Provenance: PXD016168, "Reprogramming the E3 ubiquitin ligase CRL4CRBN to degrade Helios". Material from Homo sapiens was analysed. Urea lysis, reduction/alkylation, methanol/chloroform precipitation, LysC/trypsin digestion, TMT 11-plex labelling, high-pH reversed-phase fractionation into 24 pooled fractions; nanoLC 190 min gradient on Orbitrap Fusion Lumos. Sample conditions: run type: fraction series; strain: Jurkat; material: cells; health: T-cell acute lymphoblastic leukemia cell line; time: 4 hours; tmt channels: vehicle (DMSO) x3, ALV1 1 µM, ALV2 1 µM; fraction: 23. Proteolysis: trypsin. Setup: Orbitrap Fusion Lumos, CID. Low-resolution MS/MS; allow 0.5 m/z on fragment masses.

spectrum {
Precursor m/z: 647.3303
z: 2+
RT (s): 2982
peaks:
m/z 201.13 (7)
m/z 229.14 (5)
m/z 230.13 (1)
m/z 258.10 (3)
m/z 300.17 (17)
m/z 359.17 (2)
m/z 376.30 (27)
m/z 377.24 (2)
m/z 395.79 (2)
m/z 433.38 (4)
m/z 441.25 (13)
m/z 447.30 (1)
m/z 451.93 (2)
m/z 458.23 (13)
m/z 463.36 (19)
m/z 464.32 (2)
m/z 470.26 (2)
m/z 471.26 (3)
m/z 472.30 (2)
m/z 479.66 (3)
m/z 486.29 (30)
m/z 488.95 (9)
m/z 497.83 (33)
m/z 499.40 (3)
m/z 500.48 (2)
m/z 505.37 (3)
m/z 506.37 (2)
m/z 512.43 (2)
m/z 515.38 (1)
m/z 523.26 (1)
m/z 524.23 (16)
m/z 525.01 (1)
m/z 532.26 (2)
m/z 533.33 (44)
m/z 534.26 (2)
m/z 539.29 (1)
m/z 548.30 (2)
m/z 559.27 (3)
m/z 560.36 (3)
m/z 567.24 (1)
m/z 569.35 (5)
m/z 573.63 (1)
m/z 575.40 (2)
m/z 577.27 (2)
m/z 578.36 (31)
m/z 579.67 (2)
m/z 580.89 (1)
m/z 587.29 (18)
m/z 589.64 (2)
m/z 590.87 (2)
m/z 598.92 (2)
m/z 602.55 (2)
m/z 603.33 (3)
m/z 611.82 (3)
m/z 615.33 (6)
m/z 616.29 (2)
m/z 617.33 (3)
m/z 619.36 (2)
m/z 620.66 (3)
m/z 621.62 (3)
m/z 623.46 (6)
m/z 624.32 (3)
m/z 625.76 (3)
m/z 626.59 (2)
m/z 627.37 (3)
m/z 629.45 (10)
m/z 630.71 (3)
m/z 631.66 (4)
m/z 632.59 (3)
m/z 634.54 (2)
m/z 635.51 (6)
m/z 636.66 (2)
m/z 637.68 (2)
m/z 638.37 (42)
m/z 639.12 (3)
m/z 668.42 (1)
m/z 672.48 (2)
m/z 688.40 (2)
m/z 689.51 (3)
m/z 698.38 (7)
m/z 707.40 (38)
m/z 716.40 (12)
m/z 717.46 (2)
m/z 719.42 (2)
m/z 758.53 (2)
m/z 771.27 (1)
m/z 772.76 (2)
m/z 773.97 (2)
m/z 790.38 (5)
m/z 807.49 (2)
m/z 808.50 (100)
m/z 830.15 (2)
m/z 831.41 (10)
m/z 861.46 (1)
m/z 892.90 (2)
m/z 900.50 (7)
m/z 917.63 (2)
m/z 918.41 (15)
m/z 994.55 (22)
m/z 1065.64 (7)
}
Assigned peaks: y1 +K(+229.16) = 376.30, y2 +S = 463.36, y3 +D = 578.36, y4 +E = 707.40, y5 +T = 808.50, y6 +W = 994.55, y6^2+ = 497.83, y7 +A = 1065.64, y7^2+ = 533.33, b2 +DI = 229.14, b3 +A = 300.17, b4 +W = 486.29, b5 +T = 587.29, b6 +E = 716.40, b7 +D = 831.41, b8 +S = 918.41, y3-18 = 560.36, y4-18 = 689.51, y5-18 = 790.38, y6-18^2+ = 488.95, y7-18^2+ = 524.23, b5-18 = 569.35, b6-18 = 698.38, b8-18 = 900.50, a2 = 201.13, a4 = 458.23, p-18^2+ = 638.37, y1 M+1 = 377.24, y2 M+1 = 464.32, b6 M+1 = 717.46
Peptide candidates:
* DIAWTEDSK(+229.16) 99%
Calculated mass: 1292.6451 Da
Precursor mass error: +0.7 ppm
Cleavages seen: 7 of 8
From protein: WD repeat-containing protein 1 (WDR1, O75083)
Stretches of unproven order: D1-I2